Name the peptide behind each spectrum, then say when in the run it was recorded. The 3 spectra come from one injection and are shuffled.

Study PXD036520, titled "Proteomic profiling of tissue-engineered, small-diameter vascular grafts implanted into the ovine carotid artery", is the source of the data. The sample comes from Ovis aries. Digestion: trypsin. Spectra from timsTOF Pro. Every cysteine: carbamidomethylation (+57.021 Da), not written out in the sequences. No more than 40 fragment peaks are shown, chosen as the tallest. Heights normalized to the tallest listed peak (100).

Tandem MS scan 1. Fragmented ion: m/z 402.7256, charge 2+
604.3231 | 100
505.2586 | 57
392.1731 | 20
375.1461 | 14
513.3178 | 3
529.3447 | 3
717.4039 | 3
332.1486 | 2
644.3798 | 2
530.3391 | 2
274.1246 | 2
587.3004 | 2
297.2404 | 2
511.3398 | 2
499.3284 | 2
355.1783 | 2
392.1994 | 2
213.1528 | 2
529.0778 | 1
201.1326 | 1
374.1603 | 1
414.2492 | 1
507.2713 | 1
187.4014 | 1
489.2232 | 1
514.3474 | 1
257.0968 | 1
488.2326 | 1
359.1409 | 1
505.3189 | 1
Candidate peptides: {"SLVICGR": 0.99}
Labelled peaks: y3+ = 392.1731 | y4+ = 505.2586 | y5+ = 604.3231 | y6+ = 717.4039 | y3-H2O+ = 374.1603 | y3-NH3+ = 375.1461 | y4-NH3+ = 488.2326 | y5-NH3+ = 587.3004 | internal IC = 274.1246
Elution time: 13.5 minutes

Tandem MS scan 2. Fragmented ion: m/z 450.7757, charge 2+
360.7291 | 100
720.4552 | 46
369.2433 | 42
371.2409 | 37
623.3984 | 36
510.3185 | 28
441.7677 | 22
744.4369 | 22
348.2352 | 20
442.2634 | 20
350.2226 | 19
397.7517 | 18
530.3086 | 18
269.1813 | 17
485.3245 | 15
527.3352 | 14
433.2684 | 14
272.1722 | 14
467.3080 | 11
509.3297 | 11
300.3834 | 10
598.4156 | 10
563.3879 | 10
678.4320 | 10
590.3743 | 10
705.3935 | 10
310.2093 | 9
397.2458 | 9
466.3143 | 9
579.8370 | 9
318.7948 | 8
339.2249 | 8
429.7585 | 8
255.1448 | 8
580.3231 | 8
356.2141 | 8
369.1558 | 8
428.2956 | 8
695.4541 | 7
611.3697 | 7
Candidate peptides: {"YPIRVPR": 0.98}
Labelled peaks: y2+ = 272.1722 | y3+ = 371.2409 | y6++ = 369.2433 | b4+ = 530.3086 | y2-NH3+ = 255.1448 | y4-H2O+ = 509.3297 | y4-NH3+ = 510.3185 | y5-NH3+ = 623.3984 | y6-NH3+ = 720.4552 | y6-NH3++ = 360.7291 | b5-H2O+ = 611.3697 | p-H2O++ = 441.7677 | p-NH3++ = 442.2634 | internal PIRV = 466.3143
Elution time: 13.0 minutes

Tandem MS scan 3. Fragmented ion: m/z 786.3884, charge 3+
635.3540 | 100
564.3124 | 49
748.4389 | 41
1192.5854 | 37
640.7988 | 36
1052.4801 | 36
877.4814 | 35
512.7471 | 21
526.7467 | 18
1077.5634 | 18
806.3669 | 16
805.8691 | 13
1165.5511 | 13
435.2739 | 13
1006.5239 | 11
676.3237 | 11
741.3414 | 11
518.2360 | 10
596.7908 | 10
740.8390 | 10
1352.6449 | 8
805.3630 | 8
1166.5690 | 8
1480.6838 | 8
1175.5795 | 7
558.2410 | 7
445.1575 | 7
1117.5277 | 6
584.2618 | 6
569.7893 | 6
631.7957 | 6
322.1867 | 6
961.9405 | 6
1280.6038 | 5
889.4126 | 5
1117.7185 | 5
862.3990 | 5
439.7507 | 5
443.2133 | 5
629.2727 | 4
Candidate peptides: {"IFDRNADGYIDAEELAEIFR": 0.99}
Labelled peaks: y2+ = 322.1867 | y3+ = 435.2739 | y4+ = 564.3124 | y5+ = 635.3540 | y6+ = 748.4389 | y7+ = 877.4814 | y8+ = 1006.5239 | y9+ = 1077.5634 | y10+ = 1192.5854 | y10++ = 596.7908 | b8+ = 889.4126 | b9+ = 1052.4801 | b9++ = 526.7467 | b10+ = 1165.5511 | b11+ = 1280.6038 | b11++ = 640.7988 | b12++ = 676.3237 | b13+ = 1480.6838 | b13++ = 740.8390 | b14++ = 805.3630 | b17++ = 961.9405 | y10-NH3+ = 1175.5795 | b9-NH3++ = 518.2360 | b11-H2O++ = 631.7957 | internal AEEL = 443.2133 | internal DAEE = 445.1575 | b13++ isotope = 741.3414 | b14++ isotope = 805.8691 | b14++ 2nd isotope = 806.3669
Elution time: 48.4 minutes